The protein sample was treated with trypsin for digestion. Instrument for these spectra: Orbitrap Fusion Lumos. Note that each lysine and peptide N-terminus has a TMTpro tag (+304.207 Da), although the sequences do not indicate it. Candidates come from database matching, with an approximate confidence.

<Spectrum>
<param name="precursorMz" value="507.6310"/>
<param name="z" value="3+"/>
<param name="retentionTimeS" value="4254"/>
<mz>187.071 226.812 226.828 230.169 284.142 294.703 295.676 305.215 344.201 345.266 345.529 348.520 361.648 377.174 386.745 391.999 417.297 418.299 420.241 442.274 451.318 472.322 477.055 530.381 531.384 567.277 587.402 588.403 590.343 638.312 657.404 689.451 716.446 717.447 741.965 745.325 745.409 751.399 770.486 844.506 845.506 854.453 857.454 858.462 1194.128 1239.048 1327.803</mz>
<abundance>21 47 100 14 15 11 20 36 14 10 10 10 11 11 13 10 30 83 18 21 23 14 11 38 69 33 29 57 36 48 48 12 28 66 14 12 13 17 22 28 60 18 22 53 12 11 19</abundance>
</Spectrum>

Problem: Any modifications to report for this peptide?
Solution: Yes. Modification entry: oxidation on M2.

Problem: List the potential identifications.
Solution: DM(+15.99)ALIGQALIR - high

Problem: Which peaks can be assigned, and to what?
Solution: 305.215 cleaved tag; 420.241 b1; 472.322 y4; 567.277 b2; 638.312 b3; 657.404 y6; 751.399 b4; 770.486 y7

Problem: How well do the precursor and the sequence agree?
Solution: The calculated m/z is 507.6312, so the error is -0.3 ppm.

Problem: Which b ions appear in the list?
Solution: b1, b2, b3 and b4.

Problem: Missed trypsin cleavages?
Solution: No.